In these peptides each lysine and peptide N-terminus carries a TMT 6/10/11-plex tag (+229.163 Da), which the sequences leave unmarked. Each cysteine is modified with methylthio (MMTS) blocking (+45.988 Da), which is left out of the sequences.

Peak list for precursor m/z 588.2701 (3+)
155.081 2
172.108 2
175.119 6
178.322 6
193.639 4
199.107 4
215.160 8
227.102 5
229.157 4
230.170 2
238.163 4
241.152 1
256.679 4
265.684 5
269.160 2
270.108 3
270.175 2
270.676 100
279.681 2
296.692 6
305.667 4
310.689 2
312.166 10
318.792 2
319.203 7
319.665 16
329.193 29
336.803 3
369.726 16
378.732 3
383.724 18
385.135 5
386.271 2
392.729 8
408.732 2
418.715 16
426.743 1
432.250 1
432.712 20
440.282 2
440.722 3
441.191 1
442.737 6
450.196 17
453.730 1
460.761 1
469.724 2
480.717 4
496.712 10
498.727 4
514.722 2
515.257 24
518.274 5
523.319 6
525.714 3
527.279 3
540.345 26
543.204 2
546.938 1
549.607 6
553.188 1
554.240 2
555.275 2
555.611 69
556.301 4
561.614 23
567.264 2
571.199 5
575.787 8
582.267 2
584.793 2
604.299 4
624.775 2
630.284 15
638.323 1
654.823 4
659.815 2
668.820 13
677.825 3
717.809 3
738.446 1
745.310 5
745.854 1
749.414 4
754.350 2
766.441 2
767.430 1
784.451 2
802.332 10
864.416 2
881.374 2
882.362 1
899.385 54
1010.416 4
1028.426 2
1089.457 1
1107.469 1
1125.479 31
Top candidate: RAT[Phospho]PEPGDDGEPGR
Reliability: 99%
PTMs: phosphorylation on T3; Theoretical neutral mass: 1761.7886 Da; Intensity explained: 74%; Bonds covered: 11 of 13
Peaks accounted for: b3-98^2 = 270.676, p-98^3 = 555.611, y9 = 899.385, y11 = 1125.479, y3 = 329.193, b3-98 = 540.345, y5 = 515.257, b5^2 = 432.712, b5-98^2 = 383.724, y9^2 = 450.196, b3^2 = 319.665, y6 = 630.284, b11-98^2 = 668.820, y8 = 802.332, y3-17 = 312.166, b9-98^2 = 575.787, b4-98^2 = 319.203, y1 = 175.119, b8-98^2 = 518.274, int PE = 227.102, int PGDDGE = 571.199, y7 = 745.310, int PGDD = 385.135, b1^2 = 193.639, int PE-28 = 199.107, b2^2 = 229.157, b10-98^2 = 604.299, y10-18 = 1010.416, int PGD = 270.108, b11^2 = 717.809, y10^2 = 514.722, y9-18 = 881.374, intact tag = 230.170, p-18^3 = 582.267, b5-98 = 766.441, b9^2 = 624.775, y11-18^2 = 554.240, int PG = 155.081, b1 = 386.271, b2-17 = 440.282, b5 = 864.416, b8^2 = 567.264, y10 = 1028.426, b6-98^2 = 432.250, y9-18^2 = 441.191, y9-17 = 882.362, y11-18 = 1107.469, b13-98^2 = 745.854, b7-98^2 = 460.761, b3 = 638.323

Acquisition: Material from Mus musculus was analysed. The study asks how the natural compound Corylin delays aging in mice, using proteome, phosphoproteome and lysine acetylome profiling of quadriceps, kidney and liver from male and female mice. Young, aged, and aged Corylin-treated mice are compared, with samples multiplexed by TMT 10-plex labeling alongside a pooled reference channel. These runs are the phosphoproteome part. Enzyme used for proteolysis: trypsin. For these measurements the instrument was Orbitrap Fusion Lumos.